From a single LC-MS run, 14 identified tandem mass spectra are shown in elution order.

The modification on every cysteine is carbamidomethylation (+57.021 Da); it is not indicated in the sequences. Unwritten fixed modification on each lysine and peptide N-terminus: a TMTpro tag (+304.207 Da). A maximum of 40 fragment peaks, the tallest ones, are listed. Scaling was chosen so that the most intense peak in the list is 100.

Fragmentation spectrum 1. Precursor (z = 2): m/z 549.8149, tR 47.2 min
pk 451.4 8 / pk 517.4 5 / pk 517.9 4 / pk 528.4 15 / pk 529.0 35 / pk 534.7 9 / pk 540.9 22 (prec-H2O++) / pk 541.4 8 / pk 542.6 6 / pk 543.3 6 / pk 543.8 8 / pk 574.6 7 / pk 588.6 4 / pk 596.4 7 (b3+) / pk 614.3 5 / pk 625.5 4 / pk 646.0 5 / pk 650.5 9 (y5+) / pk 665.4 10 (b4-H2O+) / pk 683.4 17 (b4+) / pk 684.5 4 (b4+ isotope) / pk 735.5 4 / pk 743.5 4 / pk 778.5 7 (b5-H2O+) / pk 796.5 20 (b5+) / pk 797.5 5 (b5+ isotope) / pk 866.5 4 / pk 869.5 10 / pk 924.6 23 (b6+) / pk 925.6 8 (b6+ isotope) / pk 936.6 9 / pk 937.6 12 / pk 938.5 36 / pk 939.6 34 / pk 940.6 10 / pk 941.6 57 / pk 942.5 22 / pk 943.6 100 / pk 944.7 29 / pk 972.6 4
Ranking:
  GSFSIQR (98%)

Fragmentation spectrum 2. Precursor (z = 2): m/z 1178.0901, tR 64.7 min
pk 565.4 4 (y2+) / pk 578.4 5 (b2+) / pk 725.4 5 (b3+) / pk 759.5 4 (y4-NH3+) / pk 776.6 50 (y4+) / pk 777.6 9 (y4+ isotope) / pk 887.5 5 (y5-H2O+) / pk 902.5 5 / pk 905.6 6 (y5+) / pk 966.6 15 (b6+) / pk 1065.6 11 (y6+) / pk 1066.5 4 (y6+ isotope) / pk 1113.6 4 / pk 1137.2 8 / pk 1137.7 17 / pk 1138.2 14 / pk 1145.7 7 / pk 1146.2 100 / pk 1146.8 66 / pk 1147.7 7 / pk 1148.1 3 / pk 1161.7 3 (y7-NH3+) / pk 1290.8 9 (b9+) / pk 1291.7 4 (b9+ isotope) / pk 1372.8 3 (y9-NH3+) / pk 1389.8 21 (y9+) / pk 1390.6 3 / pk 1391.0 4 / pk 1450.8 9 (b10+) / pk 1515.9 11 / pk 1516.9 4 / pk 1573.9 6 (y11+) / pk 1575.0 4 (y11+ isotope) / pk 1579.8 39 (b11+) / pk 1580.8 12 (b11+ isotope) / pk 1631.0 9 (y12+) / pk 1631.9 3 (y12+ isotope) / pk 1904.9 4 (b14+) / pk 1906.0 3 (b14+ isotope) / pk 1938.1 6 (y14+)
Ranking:
  LCM(ox)GPSPNLCEPNNK (99%)

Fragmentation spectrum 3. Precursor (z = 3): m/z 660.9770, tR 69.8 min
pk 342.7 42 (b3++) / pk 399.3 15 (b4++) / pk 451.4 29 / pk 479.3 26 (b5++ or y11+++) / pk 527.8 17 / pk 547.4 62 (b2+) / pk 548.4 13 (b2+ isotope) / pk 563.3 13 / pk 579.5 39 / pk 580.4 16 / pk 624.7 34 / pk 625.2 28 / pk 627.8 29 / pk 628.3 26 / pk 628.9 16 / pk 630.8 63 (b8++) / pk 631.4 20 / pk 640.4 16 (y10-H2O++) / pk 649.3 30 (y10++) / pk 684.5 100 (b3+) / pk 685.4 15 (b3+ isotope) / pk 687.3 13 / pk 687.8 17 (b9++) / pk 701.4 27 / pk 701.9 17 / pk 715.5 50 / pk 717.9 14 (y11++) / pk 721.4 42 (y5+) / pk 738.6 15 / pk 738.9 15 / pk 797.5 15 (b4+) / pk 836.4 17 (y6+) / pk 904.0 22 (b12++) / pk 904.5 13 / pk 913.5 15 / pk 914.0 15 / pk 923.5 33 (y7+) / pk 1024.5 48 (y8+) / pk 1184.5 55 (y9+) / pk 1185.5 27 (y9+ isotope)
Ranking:
  IEHICTSDNWMDR (99%)

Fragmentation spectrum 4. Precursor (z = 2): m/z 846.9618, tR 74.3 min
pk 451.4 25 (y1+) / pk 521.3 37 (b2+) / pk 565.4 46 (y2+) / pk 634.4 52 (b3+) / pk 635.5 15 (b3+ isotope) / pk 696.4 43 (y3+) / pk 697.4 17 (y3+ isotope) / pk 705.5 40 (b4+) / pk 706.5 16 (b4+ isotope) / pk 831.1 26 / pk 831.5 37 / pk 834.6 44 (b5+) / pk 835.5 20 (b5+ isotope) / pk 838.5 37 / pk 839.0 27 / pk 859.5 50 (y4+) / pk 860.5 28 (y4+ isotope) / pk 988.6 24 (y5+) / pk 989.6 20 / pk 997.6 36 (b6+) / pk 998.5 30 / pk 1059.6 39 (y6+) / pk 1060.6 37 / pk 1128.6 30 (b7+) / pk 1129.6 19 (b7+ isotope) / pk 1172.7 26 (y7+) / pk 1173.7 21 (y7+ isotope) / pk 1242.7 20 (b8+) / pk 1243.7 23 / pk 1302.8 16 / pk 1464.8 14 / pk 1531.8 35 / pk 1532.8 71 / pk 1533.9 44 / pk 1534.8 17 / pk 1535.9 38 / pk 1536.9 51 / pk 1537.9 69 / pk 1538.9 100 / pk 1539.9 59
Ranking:
  SEIAEYMNK (99%)

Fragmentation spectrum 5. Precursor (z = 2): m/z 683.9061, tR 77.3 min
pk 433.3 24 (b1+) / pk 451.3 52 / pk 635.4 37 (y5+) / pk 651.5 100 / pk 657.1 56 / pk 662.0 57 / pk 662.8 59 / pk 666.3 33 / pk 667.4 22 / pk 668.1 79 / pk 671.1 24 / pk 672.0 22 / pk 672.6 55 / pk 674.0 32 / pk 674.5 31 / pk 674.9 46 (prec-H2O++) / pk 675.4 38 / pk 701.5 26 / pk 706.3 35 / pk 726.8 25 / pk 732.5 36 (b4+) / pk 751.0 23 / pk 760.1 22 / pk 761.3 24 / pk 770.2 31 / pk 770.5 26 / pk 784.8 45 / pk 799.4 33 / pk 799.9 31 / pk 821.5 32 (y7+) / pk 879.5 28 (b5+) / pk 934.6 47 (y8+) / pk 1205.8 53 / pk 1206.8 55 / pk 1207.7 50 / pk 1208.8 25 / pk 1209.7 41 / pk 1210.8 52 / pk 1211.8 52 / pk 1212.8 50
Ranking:
  QIGEFIVTR (90%)

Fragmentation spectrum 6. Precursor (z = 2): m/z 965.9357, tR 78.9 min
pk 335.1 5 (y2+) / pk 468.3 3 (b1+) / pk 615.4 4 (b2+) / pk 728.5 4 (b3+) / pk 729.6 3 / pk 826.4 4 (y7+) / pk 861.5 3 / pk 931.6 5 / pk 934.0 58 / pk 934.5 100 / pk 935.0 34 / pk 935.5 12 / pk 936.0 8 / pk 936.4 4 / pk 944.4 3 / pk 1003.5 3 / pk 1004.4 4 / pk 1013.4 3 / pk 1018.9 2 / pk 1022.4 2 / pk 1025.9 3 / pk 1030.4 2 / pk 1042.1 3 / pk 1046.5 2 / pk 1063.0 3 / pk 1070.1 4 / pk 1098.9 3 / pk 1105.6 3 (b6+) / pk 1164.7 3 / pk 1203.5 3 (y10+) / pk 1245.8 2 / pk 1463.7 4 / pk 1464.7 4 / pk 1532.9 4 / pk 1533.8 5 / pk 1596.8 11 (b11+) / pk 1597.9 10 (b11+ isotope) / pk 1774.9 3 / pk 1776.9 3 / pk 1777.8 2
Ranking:
  YFLTM(ox)EMGSTDCR (90%)

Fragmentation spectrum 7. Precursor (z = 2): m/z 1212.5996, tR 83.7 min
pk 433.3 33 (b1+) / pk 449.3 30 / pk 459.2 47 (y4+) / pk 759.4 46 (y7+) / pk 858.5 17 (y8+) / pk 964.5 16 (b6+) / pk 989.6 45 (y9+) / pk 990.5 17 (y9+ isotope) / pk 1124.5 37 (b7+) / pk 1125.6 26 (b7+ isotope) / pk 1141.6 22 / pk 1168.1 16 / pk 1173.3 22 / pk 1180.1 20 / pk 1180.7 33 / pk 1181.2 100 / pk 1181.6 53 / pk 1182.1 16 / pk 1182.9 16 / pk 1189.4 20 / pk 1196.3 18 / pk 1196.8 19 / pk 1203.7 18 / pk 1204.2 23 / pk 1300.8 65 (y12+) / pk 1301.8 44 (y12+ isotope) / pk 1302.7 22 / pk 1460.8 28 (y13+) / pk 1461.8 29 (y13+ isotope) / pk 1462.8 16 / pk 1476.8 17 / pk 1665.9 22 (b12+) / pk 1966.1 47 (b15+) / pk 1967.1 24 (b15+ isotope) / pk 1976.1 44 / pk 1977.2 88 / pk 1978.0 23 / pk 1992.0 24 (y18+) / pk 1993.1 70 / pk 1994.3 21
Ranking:
  QPLSSM(ox)CPTIMVGQDGQVR (90%)

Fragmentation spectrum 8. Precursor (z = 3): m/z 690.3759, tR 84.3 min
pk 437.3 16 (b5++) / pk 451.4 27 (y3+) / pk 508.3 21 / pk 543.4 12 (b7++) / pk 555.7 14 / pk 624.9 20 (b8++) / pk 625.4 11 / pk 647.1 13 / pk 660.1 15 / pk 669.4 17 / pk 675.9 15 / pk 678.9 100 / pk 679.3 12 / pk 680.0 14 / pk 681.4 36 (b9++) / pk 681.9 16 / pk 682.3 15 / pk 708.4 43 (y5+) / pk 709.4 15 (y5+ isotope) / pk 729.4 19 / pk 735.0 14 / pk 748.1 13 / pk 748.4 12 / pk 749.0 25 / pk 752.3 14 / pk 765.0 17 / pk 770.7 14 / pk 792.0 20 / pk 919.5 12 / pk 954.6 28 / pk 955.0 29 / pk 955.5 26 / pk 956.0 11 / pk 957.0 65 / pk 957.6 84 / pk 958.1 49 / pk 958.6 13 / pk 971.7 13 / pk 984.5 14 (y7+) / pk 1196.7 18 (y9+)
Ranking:
  GPREEIVYLPCIYR (90%)

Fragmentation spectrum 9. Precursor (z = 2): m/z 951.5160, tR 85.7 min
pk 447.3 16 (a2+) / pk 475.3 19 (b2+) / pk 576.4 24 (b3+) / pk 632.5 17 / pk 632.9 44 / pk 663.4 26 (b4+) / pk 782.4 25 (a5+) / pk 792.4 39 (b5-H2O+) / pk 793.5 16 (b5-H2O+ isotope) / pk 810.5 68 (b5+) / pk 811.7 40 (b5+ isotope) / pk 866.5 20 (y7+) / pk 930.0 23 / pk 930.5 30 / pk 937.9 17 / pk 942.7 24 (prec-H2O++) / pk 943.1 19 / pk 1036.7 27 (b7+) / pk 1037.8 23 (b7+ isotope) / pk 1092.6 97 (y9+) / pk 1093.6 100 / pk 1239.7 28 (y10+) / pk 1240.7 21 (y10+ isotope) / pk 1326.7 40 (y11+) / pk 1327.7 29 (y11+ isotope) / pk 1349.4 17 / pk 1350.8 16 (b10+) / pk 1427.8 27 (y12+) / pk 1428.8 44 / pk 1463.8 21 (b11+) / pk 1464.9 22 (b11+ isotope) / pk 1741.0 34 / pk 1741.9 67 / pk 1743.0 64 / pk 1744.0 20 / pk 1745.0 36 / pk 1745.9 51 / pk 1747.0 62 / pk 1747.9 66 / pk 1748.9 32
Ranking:
  GLTSFPENTVITYR (99%)

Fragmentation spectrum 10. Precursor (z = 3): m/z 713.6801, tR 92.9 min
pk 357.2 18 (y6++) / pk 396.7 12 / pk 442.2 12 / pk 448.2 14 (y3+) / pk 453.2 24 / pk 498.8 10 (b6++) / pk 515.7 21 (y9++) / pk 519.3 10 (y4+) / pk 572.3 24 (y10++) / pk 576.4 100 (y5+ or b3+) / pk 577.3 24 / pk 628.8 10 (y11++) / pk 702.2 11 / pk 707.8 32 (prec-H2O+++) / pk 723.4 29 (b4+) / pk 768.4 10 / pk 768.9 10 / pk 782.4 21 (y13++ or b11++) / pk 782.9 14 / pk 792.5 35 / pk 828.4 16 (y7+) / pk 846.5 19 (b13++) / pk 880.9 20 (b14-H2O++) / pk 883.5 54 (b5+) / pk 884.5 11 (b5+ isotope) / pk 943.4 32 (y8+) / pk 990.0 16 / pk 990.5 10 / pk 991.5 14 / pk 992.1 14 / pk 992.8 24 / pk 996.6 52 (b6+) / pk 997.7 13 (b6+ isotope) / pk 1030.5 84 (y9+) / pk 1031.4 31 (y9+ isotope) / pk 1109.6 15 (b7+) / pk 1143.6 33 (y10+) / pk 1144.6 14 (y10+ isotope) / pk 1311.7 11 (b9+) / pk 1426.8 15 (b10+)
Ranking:
  DGVFCLLSDDHGASWR (99%)

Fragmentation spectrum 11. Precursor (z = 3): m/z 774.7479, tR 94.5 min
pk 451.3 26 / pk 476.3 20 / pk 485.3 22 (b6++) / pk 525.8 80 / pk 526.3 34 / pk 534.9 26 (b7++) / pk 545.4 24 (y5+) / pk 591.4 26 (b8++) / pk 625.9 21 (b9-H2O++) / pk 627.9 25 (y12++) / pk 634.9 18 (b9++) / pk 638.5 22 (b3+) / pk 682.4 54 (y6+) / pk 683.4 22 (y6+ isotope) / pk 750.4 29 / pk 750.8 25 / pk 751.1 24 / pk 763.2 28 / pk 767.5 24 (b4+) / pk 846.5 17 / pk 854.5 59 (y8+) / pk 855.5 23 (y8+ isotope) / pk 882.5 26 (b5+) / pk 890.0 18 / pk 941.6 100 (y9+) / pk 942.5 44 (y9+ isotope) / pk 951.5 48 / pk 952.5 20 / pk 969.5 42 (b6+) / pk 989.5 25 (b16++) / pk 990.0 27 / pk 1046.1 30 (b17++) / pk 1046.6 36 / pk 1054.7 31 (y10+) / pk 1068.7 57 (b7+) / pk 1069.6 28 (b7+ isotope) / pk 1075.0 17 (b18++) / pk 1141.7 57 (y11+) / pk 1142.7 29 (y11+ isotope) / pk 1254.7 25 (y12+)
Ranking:
  VSFEDSVISLSGDHSIIGR (99%)

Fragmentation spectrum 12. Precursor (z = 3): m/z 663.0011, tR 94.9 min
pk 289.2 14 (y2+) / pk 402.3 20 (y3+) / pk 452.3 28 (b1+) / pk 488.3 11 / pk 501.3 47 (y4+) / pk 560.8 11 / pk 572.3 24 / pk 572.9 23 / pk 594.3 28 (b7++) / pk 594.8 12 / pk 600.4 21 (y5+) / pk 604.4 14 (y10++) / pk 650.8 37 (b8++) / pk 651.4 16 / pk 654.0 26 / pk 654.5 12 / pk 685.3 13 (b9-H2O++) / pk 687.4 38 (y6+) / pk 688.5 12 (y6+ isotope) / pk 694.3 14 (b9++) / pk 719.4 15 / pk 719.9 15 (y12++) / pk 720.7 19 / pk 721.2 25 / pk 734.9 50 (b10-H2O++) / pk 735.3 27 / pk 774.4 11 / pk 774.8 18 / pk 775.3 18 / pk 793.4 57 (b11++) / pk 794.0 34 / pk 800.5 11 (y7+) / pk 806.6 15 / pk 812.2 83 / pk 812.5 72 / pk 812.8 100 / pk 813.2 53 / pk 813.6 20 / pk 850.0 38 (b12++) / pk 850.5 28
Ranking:
  M(ox)PCAEDYLSVVLNR (90%)

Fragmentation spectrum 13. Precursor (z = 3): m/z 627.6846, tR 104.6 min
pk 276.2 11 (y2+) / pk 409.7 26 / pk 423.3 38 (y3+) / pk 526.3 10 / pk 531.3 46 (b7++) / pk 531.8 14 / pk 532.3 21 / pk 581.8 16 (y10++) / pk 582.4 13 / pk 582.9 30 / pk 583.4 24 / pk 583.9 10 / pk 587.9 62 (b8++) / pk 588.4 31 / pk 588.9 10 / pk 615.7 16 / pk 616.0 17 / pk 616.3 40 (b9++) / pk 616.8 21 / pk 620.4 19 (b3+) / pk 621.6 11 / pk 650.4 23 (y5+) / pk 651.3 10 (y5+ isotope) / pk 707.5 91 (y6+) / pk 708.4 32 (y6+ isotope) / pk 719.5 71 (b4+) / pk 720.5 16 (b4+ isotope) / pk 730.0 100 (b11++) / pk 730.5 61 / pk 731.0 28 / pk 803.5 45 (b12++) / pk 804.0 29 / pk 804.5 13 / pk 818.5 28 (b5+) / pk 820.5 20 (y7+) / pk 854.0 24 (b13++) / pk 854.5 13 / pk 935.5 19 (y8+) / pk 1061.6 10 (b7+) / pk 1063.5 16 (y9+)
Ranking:
  DTVVVQDLGNIFTR (99%)

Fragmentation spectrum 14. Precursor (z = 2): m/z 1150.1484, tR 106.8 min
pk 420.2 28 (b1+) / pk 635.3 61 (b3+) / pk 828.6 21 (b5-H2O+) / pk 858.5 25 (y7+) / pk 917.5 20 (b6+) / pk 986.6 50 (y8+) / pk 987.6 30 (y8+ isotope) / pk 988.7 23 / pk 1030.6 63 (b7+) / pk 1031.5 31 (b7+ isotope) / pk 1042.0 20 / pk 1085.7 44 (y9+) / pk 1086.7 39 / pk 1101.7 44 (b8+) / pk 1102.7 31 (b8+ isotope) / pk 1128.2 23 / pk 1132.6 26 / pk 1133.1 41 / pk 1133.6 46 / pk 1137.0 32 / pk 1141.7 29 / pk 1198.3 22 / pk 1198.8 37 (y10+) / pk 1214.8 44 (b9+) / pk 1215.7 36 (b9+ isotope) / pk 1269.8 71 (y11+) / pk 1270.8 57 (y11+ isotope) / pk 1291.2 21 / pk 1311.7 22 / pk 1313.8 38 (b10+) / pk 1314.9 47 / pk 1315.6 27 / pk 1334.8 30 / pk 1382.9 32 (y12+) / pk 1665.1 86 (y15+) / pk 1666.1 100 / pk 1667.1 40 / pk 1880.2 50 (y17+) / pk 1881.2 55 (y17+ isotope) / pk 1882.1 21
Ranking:
  DNTPNAIAIVQLQELSLR (90%)

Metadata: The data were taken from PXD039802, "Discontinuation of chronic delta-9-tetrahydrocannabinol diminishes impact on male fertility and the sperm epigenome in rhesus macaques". The origin of the sample is Macaca mulatta. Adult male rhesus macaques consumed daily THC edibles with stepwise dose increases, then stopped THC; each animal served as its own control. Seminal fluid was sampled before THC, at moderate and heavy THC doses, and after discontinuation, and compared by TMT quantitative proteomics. Recorded for this sample: run type: fraction series; material: seminal fluid; mixed conditions: pre-THC, moderate THC, heavy THC and post-discontinuation samples plus pooled reference. The digestion used trypsin. The instrument in this experiment was Orbitrap Fusion. Low-resolution MS/MS; allow 0.5 m/z on fragment masses.